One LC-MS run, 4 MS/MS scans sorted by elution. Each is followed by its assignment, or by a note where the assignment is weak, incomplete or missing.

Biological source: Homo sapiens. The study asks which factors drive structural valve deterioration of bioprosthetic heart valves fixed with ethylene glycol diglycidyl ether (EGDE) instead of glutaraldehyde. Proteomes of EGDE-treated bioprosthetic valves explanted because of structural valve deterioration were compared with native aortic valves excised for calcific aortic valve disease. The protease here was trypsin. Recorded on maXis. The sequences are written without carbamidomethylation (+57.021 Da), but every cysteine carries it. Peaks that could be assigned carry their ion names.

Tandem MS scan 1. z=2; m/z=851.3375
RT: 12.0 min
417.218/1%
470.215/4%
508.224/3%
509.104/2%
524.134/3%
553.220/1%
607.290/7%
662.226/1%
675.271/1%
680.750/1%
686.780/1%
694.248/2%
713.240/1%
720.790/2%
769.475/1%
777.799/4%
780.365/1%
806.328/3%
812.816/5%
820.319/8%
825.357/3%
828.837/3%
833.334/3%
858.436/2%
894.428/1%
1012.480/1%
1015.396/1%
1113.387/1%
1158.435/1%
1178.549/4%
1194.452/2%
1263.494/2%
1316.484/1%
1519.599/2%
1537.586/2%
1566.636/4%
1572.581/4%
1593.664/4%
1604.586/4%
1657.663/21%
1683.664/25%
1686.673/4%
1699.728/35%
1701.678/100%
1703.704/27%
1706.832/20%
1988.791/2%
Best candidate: none found

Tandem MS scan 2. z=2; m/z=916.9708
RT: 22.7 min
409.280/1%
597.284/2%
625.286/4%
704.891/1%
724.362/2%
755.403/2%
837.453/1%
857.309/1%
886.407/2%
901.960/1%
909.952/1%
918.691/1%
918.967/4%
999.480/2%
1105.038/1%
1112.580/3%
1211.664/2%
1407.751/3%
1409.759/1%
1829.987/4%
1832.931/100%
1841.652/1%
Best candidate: not identified

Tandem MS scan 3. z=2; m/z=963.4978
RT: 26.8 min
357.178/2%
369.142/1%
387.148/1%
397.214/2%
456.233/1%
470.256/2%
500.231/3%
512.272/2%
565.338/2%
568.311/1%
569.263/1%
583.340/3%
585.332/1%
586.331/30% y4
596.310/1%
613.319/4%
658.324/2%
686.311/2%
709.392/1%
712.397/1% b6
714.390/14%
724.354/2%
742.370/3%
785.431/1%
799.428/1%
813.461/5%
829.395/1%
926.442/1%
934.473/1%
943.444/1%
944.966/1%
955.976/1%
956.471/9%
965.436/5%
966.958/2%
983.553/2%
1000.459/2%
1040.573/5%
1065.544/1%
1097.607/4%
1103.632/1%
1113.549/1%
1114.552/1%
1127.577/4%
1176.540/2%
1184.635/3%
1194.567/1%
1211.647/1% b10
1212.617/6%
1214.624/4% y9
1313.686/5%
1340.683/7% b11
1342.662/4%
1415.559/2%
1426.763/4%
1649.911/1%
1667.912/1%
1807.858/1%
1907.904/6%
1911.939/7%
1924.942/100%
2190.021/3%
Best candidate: VQLEELRDDLELYYK
Confidence in the match: 60%

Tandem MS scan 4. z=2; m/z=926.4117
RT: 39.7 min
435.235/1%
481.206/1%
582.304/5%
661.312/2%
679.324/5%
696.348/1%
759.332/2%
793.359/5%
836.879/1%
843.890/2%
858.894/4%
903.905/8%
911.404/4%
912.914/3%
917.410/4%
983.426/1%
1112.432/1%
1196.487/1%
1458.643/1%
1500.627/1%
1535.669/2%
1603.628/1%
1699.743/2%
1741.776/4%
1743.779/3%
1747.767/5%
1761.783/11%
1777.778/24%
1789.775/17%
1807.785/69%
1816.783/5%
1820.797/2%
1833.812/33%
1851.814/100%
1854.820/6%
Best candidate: no reliable match